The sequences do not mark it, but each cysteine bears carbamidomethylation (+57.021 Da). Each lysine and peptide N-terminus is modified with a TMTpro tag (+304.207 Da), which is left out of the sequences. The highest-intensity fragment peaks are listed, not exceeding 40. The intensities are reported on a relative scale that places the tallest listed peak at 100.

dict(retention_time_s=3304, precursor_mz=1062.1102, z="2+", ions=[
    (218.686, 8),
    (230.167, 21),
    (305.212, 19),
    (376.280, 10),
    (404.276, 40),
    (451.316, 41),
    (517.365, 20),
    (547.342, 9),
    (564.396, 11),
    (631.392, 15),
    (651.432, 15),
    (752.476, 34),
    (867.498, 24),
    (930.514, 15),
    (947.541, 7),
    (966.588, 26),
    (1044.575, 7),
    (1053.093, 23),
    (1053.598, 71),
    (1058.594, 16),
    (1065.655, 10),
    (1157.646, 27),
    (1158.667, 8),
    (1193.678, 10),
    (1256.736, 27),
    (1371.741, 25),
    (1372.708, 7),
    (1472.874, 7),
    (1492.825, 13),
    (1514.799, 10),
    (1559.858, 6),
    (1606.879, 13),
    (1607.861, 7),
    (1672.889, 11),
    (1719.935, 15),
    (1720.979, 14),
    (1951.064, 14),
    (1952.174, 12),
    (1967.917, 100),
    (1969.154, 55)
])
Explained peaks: precursor-NH3(2+) 1053.60; y1 451.32; b1 404.28; y4 752.48; b8 1157.65; b9 1256.74; y6 966.59; b10 1371.74; y5 867.50; precursor-H2O(2+) 1053.09; b2 517.37; cleaved tag 305.21; b7 1058.59; y3 651.43; y13 1719.94; b6 930.51; y11 1492.83; y12 1606.88; b13 1672.89; y2 564.40; a1 376.28; y8 1193.68; y7 1065.66; b12 1559.86
Match: VLNGNQQVVDTSLK
How sure: very high, 99%
Modified residues: only the fixed ones | Elemental formula: C80[13C]14H161N21[15N]4O29 | Calculated monoisotopic mass: 2122.2243 Da | Matched intensity: 63% | Backbone bonds with an ion: 11 of 13 | From protein: FMR1-interacting protein NUFIP2 (NUFIP2, Q7Z417) | Species: Homo sapiens | Order taken from the database: G4-Q6

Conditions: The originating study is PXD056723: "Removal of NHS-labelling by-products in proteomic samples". Species listed for the study: Homo sapiens and Bos taurus. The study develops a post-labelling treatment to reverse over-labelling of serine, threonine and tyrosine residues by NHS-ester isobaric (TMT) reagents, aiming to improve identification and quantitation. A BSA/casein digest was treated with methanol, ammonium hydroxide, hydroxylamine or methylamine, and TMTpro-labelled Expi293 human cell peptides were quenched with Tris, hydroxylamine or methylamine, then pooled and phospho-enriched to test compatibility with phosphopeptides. Sample details: strain: Expi293; material: cell line tryptic peptides; treatment: Tris quench. Enzyme used for proteolysis: trypsin. Instrument and fragmentation method: Orbitrap Ascend, HCD.